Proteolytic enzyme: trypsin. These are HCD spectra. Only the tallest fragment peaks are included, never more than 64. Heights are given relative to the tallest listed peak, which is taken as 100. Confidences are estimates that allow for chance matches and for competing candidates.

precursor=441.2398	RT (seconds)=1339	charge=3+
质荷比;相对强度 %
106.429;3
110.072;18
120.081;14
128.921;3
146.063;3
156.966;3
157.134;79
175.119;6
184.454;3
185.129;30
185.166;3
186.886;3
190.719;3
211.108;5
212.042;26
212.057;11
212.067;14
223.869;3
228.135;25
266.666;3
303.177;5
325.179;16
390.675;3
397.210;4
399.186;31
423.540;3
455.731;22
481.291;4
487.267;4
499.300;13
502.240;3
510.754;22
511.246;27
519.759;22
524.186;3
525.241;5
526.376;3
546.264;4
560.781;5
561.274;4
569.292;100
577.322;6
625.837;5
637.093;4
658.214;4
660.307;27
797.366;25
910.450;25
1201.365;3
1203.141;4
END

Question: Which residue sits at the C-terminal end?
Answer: That is arginine (R).

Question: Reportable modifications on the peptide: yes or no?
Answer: The answer is no.

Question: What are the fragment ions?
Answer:
m/z 110.072: immonium H
m/z 157.134: a2
m/z 175.119: y1
m/z 185.129: b2
m/z 228.135: internal-VQ
m/z 303.177: y3
m/z 390.675: y7-NH3^2+
m/z 399.186: y7^2+
m/z 455.731: y8^2+
m/z 510.754: y9-H2O^2+
m/z 511.246: y9-NH3^2+
m/z 519.759: y9^2+
m/z 546.264: y5
m/z 560.781: y10-NH3^2+
m/z 569.292: y10^2+
m/z 625.837: y11^2+
m/z 660.307: y6
m/z 797.366: y7
m/z 910.450: y8

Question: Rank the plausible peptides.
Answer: ALVQLHNNEAGR - 99%

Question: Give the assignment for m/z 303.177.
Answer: The ion y3 gives the peak at m/z 303.177; it corresponds to the last 3 residues (AGR), charge 1+.

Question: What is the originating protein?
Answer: Protein Wnt-6 (WNT6, Q9Y6F9), residues 200 to 211.

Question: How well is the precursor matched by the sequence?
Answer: That is an error of +5.8 ppm, since the calculated m/z is 441.2372.